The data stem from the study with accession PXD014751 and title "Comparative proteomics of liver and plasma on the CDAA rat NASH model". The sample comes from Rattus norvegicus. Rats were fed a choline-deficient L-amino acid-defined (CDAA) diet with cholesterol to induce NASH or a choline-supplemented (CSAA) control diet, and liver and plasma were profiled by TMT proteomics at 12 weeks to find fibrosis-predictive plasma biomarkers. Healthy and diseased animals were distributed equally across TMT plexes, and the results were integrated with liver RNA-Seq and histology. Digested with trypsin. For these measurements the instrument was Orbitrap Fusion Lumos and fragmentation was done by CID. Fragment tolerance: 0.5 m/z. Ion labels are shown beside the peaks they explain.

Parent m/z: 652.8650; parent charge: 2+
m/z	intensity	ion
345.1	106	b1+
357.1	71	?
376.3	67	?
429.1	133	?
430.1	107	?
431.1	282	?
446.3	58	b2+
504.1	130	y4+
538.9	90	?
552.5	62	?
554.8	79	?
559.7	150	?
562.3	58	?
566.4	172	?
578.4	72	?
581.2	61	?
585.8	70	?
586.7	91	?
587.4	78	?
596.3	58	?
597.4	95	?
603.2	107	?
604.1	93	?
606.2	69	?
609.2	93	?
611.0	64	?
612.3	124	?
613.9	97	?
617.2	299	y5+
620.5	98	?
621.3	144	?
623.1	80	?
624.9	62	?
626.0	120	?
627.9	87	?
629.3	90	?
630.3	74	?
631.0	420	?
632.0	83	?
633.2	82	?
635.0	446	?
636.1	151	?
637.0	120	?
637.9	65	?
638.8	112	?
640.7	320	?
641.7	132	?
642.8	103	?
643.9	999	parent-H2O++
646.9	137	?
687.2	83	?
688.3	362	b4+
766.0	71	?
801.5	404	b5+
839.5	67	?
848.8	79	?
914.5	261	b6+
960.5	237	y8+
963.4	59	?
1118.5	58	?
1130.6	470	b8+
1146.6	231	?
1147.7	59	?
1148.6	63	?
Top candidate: (tmt)-DTIEIITDR (confidence 0.99)
PTMs: a TMT 6/10/11-plex tag on the N-terminus; Elemental formula: C53[13C]4H98N13[15N]O20; Monoisotopic mass: 1303.7186 Da; Intensity explained: 35%; Taxon: Rattus norvegicus; Observed mass: 1303.715 Da; Cleavage: one end was not made by the enzyme